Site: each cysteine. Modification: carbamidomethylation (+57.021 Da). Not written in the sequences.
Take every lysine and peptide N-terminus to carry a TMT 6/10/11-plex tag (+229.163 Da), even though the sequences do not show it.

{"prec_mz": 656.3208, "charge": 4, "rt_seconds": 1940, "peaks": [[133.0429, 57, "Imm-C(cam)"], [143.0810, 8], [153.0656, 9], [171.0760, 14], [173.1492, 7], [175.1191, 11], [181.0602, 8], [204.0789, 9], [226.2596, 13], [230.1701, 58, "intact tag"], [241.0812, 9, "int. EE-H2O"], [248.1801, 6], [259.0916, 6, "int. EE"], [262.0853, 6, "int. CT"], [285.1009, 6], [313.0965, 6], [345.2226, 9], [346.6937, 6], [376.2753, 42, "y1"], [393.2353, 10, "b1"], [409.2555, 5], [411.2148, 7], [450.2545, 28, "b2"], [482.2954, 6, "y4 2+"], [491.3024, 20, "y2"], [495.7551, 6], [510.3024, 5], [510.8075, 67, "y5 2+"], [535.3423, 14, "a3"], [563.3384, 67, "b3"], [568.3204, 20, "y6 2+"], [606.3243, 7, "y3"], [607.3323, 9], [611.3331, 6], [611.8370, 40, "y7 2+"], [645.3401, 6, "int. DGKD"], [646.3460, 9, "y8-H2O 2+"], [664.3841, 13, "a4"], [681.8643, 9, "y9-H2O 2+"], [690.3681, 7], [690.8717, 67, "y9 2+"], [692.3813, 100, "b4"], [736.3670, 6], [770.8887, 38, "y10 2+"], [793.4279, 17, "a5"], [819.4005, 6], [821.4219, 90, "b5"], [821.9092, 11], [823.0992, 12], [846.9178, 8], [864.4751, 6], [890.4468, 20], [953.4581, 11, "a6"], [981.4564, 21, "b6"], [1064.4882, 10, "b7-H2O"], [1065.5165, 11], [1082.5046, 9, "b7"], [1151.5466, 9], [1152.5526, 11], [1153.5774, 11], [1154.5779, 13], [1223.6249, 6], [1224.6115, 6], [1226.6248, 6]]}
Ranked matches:
1. YGLEECTCASSDGKDDK (99%)
Theoretical neutral mass: 2621.2558 Da; Protein: Disintegrin and metalloproteinase domain-containing protein 10 (ADAM10, O14672); Position in protein: 575-591; Organism: Homo sapiens

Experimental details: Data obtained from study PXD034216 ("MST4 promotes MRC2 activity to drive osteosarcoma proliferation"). The sample analysed here came from Homo sapiens. Sample conditions: strain: SaOS-2; material: osteosarcoma cells; tmt mix: MST4 overexpression and empty vector control, three replicates each. Protein digestion was performed with trypsin. The mass spectrometer used was Orbitrap Fusion, with HCD as the fragmentation method.